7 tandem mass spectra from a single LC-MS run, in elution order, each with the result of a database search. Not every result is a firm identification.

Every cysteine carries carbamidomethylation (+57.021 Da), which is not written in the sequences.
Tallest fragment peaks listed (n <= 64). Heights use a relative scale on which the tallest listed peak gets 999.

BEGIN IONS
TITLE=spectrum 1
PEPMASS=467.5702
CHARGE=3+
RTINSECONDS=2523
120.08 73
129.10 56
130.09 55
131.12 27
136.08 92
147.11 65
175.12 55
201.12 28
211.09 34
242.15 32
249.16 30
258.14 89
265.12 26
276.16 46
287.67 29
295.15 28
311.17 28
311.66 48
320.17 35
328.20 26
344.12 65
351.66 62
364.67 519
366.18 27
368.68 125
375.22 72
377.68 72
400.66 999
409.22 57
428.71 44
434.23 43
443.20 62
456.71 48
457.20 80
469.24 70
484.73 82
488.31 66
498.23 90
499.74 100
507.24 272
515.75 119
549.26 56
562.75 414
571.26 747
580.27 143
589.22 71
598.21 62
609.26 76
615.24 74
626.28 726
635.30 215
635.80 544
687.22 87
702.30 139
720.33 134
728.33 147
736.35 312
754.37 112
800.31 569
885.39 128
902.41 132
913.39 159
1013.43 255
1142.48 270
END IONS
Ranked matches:
- LQEYIDILVEK + a calcium ion in place of two protons (+37.947 Da) (site open)	very likely, 90%
Matched peaks:
129.10 → y(1)-H2O
130.09 → y(1)-NH3
136.08 → Y immonium
147.11 → y(1)
242.15 → b(2)
258.14 → y(2)-H2O
276.16 → y(2)
368.68 → y(6)-H2O++
375.22 → y(3)
377.68 → y(6)++
434.23 → y(7)++
488.31 → y(4)
580.27 → y(9)++
635.30 → y(10)-H2O++
635.80 → y(10)-NH3++
736.35 → y(6)-H2O
754.37 → y(6)
800.31 → b(6)
913.39 → b(7)

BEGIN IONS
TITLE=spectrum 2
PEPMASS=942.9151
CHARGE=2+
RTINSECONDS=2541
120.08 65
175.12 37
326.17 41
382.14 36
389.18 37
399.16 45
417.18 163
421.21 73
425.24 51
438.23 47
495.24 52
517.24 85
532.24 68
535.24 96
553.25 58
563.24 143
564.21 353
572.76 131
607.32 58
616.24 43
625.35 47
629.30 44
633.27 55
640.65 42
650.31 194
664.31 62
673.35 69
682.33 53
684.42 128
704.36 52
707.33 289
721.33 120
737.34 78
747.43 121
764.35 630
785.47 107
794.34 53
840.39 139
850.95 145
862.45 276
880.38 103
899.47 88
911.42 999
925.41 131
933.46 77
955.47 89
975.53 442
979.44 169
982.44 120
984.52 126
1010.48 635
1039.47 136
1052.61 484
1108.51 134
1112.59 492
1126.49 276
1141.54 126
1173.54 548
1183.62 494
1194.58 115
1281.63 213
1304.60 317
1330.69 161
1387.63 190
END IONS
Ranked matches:
- QASFM[Oxidation]MYVFGGPDQYK	likely, 75%
Matched peaks:
120.08 → F immonium
382.14 → int(SFM[Oxidation])
417.18 → b(4)-NH3
421.21 → y(3)-NH3
438.23 → y(3)
517.24 → b(5)-CH4SO
535.24 → y(4)-H2O
553.25 → y(4)
564.21 → b(5)-NH3
650.31 → y(5)
707.33 → y(6)
764.35 → y(7)
911.42 → y(8)
1010.48 → y(9)
1173.54 → y(10)
1304.60 → y(11)
1387.63 → y(12)-CH4SO

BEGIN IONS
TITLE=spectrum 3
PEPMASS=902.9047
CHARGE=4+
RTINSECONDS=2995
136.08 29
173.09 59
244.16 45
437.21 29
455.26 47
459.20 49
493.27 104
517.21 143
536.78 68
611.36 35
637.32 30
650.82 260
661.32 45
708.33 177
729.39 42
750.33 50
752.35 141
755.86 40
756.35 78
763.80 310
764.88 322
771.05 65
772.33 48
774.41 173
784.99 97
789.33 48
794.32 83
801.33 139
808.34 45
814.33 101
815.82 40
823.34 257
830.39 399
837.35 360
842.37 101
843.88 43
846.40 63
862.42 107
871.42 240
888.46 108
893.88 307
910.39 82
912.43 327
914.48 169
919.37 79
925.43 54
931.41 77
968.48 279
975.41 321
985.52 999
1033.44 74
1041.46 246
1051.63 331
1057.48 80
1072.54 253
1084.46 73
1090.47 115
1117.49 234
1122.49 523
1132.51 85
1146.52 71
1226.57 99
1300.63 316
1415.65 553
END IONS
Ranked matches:
- TAAPPNQSLDYSENFLYMLDGGNSPNYRPNPK and a calcium ion in place of two protons (+37.947 Da), position not fixed by the fragments	toss-up, 40%
Matched peaks:
136.08 → Y immonium
173.09 → b(2)
244.16 → y(2)
437.21 → int(PPNQ)
455.26 → y(4)
493.27 → y(8)++
536.78 → y(9)++
611.36 → y(5)
650.82 → y(12)++
708.33 → y(13)++
750.33 → b(8)-NH3
755.86 → y(14)-H2O++
756.35 → y(14)-NH3++
764.88 → y(14)++
830.39 → y(15)++
862.42 → b(9)-H2O
888.46 → y(7)
910.39 → y(23)+++
968.48 → y(17)++
985.52 → y(8)
1033.44 → b(10)
1072.54 → y(9)
1122.49 → y(29)+++
1226.57 → y(11)-NH3
1300.63 → y(12)
1415.65 → y(13)

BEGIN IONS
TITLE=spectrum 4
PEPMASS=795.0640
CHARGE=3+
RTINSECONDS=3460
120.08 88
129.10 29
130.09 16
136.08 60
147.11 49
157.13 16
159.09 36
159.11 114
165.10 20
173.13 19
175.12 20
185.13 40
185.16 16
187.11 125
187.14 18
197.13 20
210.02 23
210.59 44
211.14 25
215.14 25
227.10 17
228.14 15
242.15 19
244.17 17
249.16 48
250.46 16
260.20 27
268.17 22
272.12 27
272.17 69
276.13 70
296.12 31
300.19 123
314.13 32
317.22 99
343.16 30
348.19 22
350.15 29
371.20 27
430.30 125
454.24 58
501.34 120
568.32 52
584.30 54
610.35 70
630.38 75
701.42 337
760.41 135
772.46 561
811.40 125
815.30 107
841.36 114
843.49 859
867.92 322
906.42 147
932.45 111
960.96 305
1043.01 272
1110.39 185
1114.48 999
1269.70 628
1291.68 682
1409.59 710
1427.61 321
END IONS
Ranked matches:
- SVIYWDNVDPESIAAAEALGIK + a sodium ion in place of a proton (+21.982 Da) (site open)	very likely, 90%
Matched peaks:
129.10 → y(1)-H2O
130.09 → y(1)-NH3
136.08 → Y immonium
147.11 → y(1)
157.13 → int(IA-CO)
159.09 → W immonium
159.11 → y(3)++
185.13 → int(IA)
187.11 → b(2)
227.10 → int(PE)
242.15 → int(ALG)
260.20 → y(2)
272.12 → int(AAE)
296.12 → int(PES-H2O)
300.19 → b(3)
314.13 → int(PES)
317.22 → y(3)
343.16 → int(AAAE)
350.15 → int(YW)
430.30 → y(4)
501.34 → y(5)
630.38 → y(6)
701.42 → y(7)
772.46 → y(8)
843.49 → y(9)
867.92 → y(17)++
960.96 → y(18)++
1114.48 → b(9)
1269.70 → y(13)
1409.59 → b(12)-H2O
1427.61 → b(12)

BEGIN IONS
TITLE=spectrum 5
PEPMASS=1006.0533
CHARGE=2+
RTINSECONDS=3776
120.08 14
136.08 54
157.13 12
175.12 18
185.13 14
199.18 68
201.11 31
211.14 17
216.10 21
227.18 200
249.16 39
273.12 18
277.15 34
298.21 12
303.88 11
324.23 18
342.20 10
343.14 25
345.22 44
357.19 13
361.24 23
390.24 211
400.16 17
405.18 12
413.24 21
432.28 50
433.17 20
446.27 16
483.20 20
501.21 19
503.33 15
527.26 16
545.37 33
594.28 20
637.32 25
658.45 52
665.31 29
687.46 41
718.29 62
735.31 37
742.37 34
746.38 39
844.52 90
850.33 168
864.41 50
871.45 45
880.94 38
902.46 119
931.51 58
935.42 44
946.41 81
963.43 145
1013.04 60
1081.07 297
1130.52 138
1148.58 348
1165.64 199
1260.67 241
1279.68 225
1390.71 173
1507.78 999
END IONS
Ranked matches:
- LIYLPMNGTYADLLALTK at M+1	near certain, 99%
PTMs: none | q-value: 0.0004
Matched peaks:
136.08 → Y immonium
157.13 → int(LA-CO)
185.13 → int(LA)
199.18 → a(2)
211.14 → int(LP)
227.18 → b(2)
249.16 → int(IY-CO)
273.12 → int(NGT)
277.15 → int(IY)
298.21 → int(LLA)
342.20 → int(DLL)
343.14 → int(PMN)
361.24 → y(3)
390.24 → b(3)
400.16 → int(PMNG)
413.24 → int(ADLL)
432.28 → y(4)
501.21 → int(PMNGT)
545.37 → y(5)
658.45 → y(6)
844.52 → y(8)
1148.58 → b(10)-H2O
1165.64 → y(11)
1279.68 → y(12)
1507.78 → y(14)

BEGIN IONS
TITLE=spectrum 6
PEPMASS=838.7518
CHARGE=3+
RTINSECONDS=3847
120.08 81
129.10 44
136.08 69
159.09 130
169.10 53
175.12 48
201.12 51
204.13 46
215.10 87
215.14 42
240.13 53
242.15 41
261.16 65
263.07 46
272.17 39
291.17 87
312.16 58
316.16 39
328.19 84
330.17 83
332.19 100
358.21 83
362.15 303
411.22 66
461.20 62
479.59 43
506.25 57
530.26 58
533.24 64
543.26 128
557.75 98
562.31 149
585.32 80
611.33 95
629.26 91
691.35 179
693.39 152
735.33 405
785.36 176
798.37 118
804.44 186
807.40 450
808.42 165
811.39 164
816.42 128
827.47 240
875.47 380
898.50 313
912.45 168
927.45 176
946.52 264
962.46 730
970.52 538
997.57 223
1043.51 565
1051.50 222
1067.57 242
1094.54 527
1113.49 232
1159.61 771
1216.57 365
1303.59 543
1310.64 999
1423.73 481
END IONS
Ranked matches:
- VDLTYAYQHLGADVAALESLASGK with a sodium ion in place of a proton (+21.982 Da); the site is not settled	very likely, 90%
Matched peaks:
129.10 → y(1)-H2O
136.08 → Y immonium
204.13 → y(2)
215.10 → b(2)
242.15 → int(LGA)
291.17 → y(3)
312.16 → int(DLT-H2O)
328.19 → b(3)
330.17 → int(DLT)
411.22 → b(4)-H2O
562.31 → y(6)
691.35 → y(7)
735.33 → b(13)++
804.44 → y(8)
811.39 → b(15)-H2O++
875.47 → y(9)
912.45 → b(17)++
946.52 → y(10)
1043.51 → y(20)++
1310.64 → y(14)
1423.73 → y(15)

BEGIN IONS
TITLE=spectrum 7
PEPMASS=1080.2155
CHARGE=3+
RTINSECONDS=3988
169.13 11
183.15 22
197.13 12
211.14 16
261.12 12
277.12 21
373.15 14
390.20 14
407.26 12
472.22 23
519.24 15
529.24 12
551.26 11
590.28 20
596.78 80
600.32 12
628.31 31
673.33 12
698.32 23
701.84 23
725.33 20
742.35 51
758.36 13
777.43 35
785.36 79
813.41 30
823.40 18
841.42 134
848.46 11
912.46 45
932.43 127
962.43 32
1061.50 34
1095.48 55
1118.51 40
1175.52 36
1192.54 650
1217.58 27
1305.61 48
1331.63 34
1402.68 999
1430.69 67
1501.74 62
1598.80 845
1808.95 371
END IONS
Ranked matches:
- FELEAPAGM[Oxidation]VGVNVPIPVPLPYFSFTGW[Dioxidation]R	very likely, 85%
PTMs: oxidation on M9 and dioxidation on W28 | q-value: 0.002
Matched peaks:
169.13 → int(VP-CO)
183.15 → int(PI-CO)
197.13 → int(VP)
211.14 → int(PI)
261.12 → int(PY)
277.12 → b(2)
373.15 → int(PAGM[Oxidation])
390.20 → b(3)
407.26 → int(VPIP)
472.22 → int(PAGM[Oxidation]V)
519.24 → b(4)
529.24 → int(PAGM[Oxidation]VG)
551.26 → y(4)
590.28 → b(5)
596.78 → y(9)++
698.32 → y(5)
701.84 → y(11)++
758.36 → b(7)
785.36 → y(6)
932.43 → y(7)
962.43 → b(9)
1061.50 → b(10)
1095.48 → y(8)
1118.51 → b(11)
1175.52 → y(9)-NH3
1192.54 → y(9)
1217.58 → b(12)
1305.61 → y(10)
1331.63 → b(13)
1402.68 → y(11)
1430.69 → b(14)
1501.74 → y(12)
1598.80 → y(13)
1808.95 → y(15)

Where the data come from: This one is from Polytomella sp. SAG 198.80. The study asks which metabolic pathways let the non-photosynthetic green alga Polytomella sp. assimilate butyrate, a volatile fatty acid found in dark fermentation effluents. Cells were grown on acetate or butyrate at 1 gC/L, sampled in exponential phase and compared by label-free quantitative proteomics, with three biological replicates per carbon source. Experimental condition: strain: SAG 198.80; material: cells; medium: HBP medium with butyrate (1 gC/L); time: exponential growth phase. Enzyme: trypsin. The peptides were measured on Q Exactive HF.